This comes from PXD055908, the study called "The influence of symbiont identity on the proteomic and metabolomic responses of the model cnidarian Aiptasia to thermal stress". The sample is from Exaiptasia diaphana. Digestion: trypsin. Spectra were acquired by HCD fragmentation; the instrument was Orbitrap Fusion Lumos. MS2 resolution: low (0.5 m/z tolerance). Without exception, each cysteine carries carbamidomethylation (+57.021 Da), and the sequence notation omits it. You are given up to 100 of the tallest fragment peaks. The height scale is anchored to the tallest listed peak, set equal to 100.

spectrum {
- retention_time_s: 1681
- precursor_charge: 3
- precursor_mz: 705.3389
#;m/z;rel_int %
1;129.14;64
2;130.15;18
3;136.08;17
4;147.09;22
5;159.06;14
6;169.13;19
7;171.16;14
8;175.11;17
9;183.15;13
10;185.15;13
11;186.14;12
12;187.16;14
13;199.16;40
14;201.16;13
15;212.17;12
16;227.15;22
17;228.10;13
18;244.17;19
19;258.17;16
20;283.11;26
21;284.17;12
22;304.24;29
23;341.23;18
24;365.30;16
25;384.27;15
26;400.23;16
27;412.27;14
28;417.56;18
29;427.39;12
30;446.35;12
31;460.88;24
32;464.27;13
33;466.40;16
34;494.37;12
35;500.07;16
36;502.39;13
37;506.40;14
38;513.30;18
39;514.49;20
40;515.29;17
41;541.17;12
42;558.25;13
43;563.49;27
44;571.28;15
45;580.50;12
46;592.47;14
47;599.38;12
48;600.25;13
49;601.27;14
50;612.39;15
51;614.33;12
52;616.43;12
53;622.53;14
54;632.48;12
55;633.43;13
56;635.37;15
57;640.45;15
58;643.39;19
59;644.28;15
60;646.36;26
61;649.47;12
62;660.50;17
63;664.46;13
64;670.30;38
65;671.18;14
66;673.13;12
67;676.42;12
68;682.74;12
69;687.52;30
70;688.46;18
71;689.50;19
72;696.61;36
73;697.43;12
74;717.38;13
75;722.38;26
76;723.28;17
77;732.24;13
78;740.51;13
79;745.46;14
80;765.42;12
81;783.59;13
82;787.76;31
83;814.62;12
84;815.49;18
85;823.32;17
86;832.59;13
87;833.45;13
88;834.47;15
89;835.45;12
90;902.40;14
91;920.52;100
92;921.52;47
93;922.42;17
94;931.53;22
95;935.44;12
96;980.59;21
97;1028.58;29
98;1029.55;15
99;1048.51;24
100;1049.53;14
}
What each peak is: y1 175.11, y2 304.24, y5 635.37, y6 722.38, y7 823.32, y8 920.52, y10 1048.51, b2 227.15, b3 341.23, b6 612.39, b7 740.51, b13 2+ 646.36, b14 2+ 696.61, a2 199.16, y8 13C 921.52, y10 13C 1049.53
Best candidate: LLNPSSQPTQGAPTSESDER, confident
Molecular formula: C86H140N26O36
Theoretical neutral mass: 2112.9924 Da
Error: +1.2 ppm
Bond coverage: 11 of 19
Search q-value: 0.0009
Protein match: Caspase-3 (A0A913WTG6)
Taxon: Exaiptasia diaphana
Measured neutral mass: 2112.995 Da
Stretches of unproven order: P4-S6, P8-Q10, G11-A12, E16-D18